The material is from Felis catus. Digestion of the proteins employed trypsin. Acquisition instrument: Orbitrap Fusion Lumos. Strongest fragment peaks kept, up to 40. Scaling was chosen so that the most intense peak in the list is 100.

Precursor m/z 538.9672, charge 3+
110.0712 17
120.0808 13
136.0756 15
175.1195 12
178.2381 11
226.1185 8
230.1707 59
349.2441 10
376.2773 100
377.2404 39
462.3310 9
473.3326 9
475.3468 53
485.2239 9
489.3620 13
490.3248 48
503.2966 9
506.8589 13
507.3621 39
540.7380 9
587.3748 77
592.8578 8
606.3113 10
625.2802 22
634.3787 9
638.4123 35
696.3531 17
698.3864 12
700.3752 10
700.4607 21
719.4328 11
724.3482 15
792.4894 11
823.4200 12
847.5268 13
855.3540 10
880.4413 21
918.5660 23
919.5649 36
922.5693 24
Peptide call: IDAMHGVVGPYVK[TMT6plex] 99%
Molecular formula: C71[13C]4H120N17[15N]O19S | Share of listed intensity explained: 43% | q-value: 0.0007 | Protein's organism: Felis catus | Neutral mass: 1613.880 Da | Residues the ladder does not order: I1-M4, H5-G6
Fragment ions: y1 376.2773, y2 475.3468, y3 638.4123, y5 792.4894, y9++ 592.8578, b6 625.2802, b7 724.3482, b8 823.4200, b9 880.4413, a7 696.3531, imm. H 110.0712, imm. Y 136.0756, intact tag 230.1707